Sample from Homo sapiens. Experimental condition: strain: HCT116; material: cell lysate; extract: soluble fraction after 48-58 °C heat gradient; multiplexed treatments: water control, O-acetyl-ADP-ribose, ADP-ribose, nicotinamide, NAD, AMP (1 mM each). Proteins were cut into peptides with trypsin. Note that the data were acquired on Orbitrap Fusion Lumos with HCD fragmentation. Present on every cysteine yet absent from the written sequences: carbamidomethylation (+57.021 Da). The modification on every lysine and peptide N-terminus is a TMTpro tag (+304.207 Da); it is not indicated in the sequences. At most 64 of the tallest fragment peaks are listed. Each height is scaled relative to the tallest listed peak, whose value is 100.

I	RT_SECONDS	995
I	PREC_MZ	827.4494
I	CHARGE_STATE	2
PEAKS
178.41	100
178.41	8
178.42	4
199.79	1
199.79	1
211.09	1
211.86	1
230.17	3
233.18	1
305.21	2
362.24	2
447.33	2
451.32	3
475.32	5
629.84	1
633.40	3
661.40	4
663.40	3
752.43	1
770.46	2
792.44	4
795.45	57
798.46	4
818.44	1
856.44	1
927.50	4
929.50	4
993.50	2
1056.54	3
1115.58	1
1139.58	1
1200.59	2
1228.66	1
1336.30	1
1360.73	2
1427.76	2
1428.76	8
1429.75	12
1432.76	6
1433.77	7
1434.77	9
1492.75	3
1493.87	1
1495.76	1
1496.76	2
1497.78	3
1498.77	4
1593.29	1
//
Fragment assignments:
mz,ion
451.32,y1 +K
856.44,y4 +EEM(ox)
993.50,y5 +H
362.24,b1 +G
475.32,b2 +L
661.40,b3 +W
798.46,b4 +H
927.50,b5 +E
1056.54,b6 +E
663.40,y3-CH4SO
792.44,y4-CH4SO
929.50,y5-CH4SO
1115.58,y6-CH4SO
1228.66,y7-CH4SO
1139.58,b7-CH4SO
447.33,a2
633.40,a3
770.46,a4
795.45,p-CH4SO²⁺
818.44,p-H2O²⁺
305.21,cleaved tag
First choice: GLWHEEM(ox)K
Confidence: high, 90%
Competing matches: none close
Modified residues: oxidation on M7
Molecular formula: C62[13C]14H118N14[15N]4O20S
Theoretical neutral mass: 1652.8842 Da
Precursor error: +0.1 ppm
Share of listed intensity explained: 37%
Backbone bonds with an ion: 7 of 7
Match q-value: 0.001
Protein's organism: Homo sapiens
Precursor neutral mass: 1652.884 Da
Order taken from the database: none